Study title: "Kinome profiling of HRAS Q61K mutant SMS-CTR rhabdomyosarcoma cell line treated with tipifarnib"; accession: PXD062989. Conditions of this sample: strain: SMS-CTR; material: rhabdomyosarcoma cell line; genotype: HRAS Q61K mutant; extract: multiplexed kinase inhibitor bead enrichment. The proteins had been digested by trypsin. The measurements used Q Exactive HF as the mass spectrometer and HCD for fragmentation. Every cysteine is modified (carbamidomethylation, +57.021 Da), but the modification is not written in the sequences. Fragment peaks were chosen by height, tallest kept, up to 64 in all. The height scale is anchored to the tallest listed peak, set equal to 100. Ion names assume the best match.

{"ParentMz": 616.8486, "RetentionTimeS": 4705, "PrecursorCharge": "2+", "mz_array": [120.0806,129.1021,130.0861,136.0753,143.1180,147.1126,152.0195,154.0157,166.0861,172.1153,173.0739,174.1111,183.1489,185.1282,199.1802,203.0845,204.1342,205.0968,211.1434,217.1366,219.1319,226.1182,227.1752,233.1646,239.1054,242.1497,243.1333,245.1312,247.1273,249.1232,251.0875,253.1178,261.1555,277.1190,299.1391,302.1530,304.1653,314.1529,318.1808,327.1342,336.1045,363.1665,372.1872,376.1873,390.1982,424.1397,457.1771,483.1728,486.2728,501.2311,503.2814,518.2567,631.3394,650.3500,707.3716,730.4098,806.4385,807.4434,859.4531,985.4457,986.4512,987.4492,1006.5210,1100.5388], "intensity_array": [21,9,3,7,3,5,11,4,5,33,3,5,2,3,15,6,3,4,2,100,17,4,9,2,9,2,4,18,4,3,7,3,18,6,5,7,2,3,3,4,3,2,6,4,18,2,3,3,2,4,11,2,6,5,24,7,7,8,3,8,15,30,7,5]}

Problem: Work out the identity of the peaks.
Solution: 120.0806 -> immonium F, 390.1982 -> y_3, 199.1802 -> a_2, 503.2814 -> b_4, 227.1752 -> b_2, 129.1021 -> y_1-H2O, 1006.5210 -> y_8, 730.4098 -> y_6, 372.1872 -> y_3-H2O, 631.3394 -> y_5, 147.1126 -> y_1, 501.2311 -> y_4-NH3, 376.1873 -> int(FEV), 130.0861 -> y_1-NH3, 859.4531 -> y_7, 518.2567 -> y_4

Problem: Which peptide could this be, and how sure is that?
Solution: LLFEVLQQDK
Match probability: 99%

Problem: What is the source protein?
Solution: Transportin-3 (TNPO3, Q9Y5L0), residues 227 to 236.

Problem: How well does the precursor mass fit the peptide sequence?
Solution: From the calculated m/z, 616.8479, an error of +1.1 ppm follows.